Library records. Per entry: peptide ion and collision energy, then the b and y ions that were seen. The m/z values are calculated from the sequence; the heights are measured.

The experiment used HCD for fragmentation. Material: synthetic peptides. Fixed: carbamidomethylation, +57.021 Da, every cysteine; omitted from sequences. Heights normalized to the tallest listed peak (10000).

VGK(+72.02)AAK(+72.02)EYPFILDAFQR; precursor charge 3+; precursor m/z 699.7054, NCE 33
```text
699.404   10000 (b6)
749.394   975 (y6)
862.478   798 (y7)
1106.599   602 (y9)
428.250   580 (b4)
636.310   562 (y5)
1009.547   471 (y8)
521.283   392 (y4)
175.119   377 (y1)
553.803   368 (y9++)
450.246   65 (y3)
303.178   62 (y2)
999.520   40 (y16++)
157.097   37 (b2)
499.287   34 (b5)
635.335   24 (y10++)
357.213   24 (b3)
699.856   23 (y11++)
```

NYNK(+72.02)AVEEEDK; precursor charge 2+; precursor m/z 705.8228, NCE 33
```text
819.373   10000 (y7)
1133.532   6753 (y9)
748.336   6079 (y6)
649.268   5737 (y5)
1019.489   4473 (y8)
278.114   4131 (b2)
520.225   3115 (y4)
262.140   2878 (y2)
592.273   1671 (b4)
392.156   1610 (b3)
147.113   1602 (y1)
391.182   1566 (y3)
575.257   544 (b9++)
510.248   466 (y8++)
663.310   458 (b5)
567.270   403 (y9++)
762.378   231 (b6)
1296.595   140 (y10)
648.801   99 (y10++)
```

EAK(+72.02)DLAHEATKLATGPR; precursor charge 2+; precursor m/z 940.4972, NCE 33
```text
629.314   10000 (b5)
516.230   9604 (b4)
175.119   2668 (y1)
700.351   1925 (b6)
401.203   1851 (b3)
201.087   1384 (b2)
329.193   695 (y3)
```

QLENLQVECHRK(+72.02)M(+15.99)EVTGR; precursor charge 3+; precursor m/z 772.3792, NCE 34
```text
175.119   10000 (y1)
561.299   8618 (y5)
242.150   3870 (b2)
598.320   2996 (b5)
371.193   2825 (b3)
1037.494   2009 (y16++)
726.378   2007 (b6)
485.235   1231 (b4)
```

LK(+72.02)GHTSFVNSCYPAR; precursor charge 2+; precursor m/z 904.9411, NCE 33
```text
175.119   10000 (y1)
343.209   9282 (y3)
508.288   6538 (b4)
314.207   5649 (b2)
371.229   5605 (b3)
609.336   5479 (b5)
748.341   4722 (y13++)
1495.675   3914 (y13)
696.367   2639 (b6)
506.272   2617 (y4)
843.436   1974 (b7)
942.504   1550 (b8)
```

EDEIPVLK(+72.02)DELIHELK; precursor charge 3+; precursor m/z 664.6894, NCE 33
```text
753.432   10000 (y12++)
1309.736   6528 (y10)
996.525   6040 (b8)
996.536   6040 (y8)
374.119   5337 (b3)
1196.652   4944 (y9)
526.298   4443 (y4)
245.077   4001 (b2)
655.372   3237 (y10++)
881.509   2034 (y7)
260.197   1765 (y2)
639.382   1727 (y5)
147.113   1649 (y1)
598.830   1351 (y9++)
389.239   1265 (y3)
752.466   1246 (y6)
1408.805   920 (y11)
704.906   888 (y11++)
1505.857   673 (y12)
809.974   373 (y13++)
487.203   230 (b4)
195.123   135 (y3++)
```

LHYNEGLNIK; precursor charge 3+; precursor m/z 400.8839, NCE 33
```text
251.150   10000 (b2)
147.113   5117 (y1)
374.240   4915 (y3)
414.206   4441 (b7++)
414.214   4441 (b3)
260.197   3481 (y2)
544.345   3438 (y5)
487.324   2423 (y4)
528.257   2261 (b4)
244.166   608 (y4++)
714.321   547 (b6)
657.299   437 (b5)
673.388   250 (y6)
264.632   149 (b4++)
```

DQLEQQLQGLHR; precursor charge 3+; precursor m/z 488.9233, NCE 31
```text
244.093   10000 (b2)
482.283   9707 (y4)
610.342   6006 (y5)
175.119   5898 (y1)
312.178   5449 (y2)
723.426   4446 (y6)
611.339   3833 (y10++)
851.485   2766 (y7)
357.177   2112 (b3)
554.797   1511 (y9++)
425.262   1032 (y3)
742.337   884 (b6)
979.543   864 (y8)
305.675   742 (y5++)
241.645   687 (y4++)
486.219   656 (b4)
490.275   605 (y8++)
362.217   385 (y6++)
855.421   287 (b7)
213.135   242 (y3++)
614.278   210 (b5)
156.593   68 (y2++)
```

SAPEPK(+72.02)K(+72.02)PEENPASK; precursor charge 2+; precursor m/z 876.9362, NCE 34
```text
684.854   10000 (y11++)
871.416   8672 (y8)
1368.701   3325 (y11)
1071.532   2808 (y9)
402.235   1912 (y4)
833.420   1787 (y14++)
797.902   1261 (y13++)
234.145   1021 (y2)
147.113   966 (y1)
256.129   946 (b3)
516.278   586 (y5)
645.320   458 (y6)
305.182   338 (y3)
159.076   333 (b2)
```

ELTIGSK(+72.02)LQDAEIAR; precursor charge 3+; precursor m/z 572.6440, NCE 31
```text
630.333   10000 (y11++)
737.399   4963 (y13++)
674.347   3884 (y6)
802.405   3411 (y7)
559.320   3118 (y5)
686.875   2915 (y12++)
175.119   2493 (y1)
344.182   2450 (b3)
243.134   2399 (b2)
915.489   2179 (y8)
359.240   2107 (y3)
601.319   1675 (b6)
488.283   1626 (y4)
601.822   1583 (y10++)
246.156   1324 (y2)
558.306   1033 (y9++)
280.164   500 (y5++)
1259.659   240 (y11)
244.645   129 (y4++)
401.706   87 (y7++)
1202.638   83 (y10)
457.763   40 (b8++)
```

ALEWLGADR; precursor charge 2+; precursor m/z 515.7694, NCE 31
```text
418.204   10000 (y4)
175.119   9536 (y1)
185.128   7515 (b2)
717.368   7476 (y6)
531.289   6333 (y5)
846.410   5942 (y7)
314.171   2324 (b3)
266.148   1097 (y5++)
500.250   945 (b4)
290.146   641 (y2)
361.183   493 (y3)
359.188   395 (y6++)
959.495   315 (y8)
613.334   192 (b5)
480.251   103 (y8++)
741.393   65 (b7)
670.356   43 (b6)
```

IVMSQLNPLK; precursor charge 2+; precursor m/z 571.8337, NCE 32
```text
930.508   10000 (y8)
213.160   6597 (b2)
799.467   4490 (y7)
357.250   3586 (y3)
147.113   2986 (y1)
1029.576   2438 (y9)
471.293   1334 (y4)
712.435   922 (y6)
584.377   882 (y5)
260.197   296 (y2)
465.758   237 (y8++)
431.232   232 (b4)
559.291   159 (b5)
786.418   60 (b7)
```

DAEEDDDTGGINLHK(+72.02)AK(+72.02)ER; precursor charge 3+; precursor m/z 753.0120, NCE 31
```text
187.071   10000 (b2)
906.940   6665 (y15++)
683.875   6484 (y11++)
971.461   5244 (y16++)
316.114   4519 (b3)
175.119   4426 (y1)
575.315   3992 (y4)
791.913   3972 (y13++)
1139.617   3518 (y8)
775.431   3005 (y5)
1035.982   2568 (y17++)
912.490   2524 (y6)
849.426   2374 (y14++)
304.162   1827 (y2)
570.312   1490 (y8++)
513.291   1229 (y7++)
504.278   1164 (y3)
1025.574   887 (y7)
655.365   800 (y10++)
456.749   709 (y6++)
1366.744   693 (y11)
1309.722   542 (y10)
626.854   316 (y9++)
288.161   148 (y4++)
445.157   144 (b4)
977.437   133 (b17++)
877.379   126 (b16++)
1252.701   99 (y9)
948.307   85 (b9)
```